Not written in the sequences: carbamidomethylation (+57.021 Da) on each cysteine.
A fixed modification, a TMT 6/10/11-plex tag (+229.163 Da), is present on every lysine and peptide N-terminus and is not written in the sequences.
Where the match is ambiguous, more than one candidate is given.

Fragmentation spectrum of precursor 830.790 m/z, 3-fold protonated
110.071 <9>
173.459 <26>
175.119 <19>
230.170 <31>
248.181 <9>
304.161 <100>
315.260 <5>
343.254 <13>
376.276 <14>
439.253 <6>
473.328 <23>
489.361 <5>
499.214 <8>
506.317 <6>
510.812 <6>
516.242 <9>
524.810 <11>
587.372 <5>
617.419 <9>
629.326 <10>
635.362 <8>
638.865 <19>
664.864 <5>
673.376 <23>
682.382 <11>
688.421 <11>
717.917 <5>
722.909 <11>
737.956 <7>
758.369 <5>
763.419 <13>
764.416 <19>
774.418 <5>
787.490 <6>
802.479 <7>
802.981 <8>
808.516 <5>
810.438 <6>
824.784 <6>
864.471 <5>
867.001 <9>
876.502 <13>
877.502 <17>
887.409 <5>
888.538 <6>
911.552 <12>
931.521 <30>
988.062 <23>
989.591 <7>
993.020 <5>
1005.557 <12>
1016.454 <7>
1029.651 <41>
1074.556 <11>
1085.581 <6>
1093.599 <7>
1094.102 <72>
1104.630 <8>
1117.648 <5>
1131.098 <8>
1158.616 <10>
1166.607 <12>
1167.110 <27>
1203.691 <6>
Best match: LYEQLLQKEEELPDER
Probability correct: 99%
Formula: C105[13C]8H182N24[15N]2O36; Calculated monoisotopic mass: 2489.3419 Da; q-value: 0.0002; Organism: Homo sapiens; Residues whose order the peaks leave open: P13-D14
Annotation: y1 175.119; cleaved tag 230.170; y2 304.161; a1 315.260; b1 343.254; y4-NH3 499.214; b2 506.317; y4 516.242; y5 629.326; b3 635.362; b8++ 737.956; y6 758.369; b4 763.419; b9++ 802.479; b9++ iso1 802.981; prec-H2O+++ 824.784; y12++ 864.471; b10++ 867.001; b5 876.502; y7 887.409; b11++ 931.521; b12++ 988.062; b6 989.591; y14++ 993.020; y8 1016.454; y15++ 1074.556; b14-NH3++ 1085.581; b14++ 1094.102; b7 1117.648; b15++ 1158.616

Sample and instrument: This sample is of Homo sapiens origin. Sample conditions: material: sperm from semen; clinical group: normal. Protease for the digest: trypsin. The measurements used Orbitrap Fusion as the mass spectrometer and HCD for fragmentation.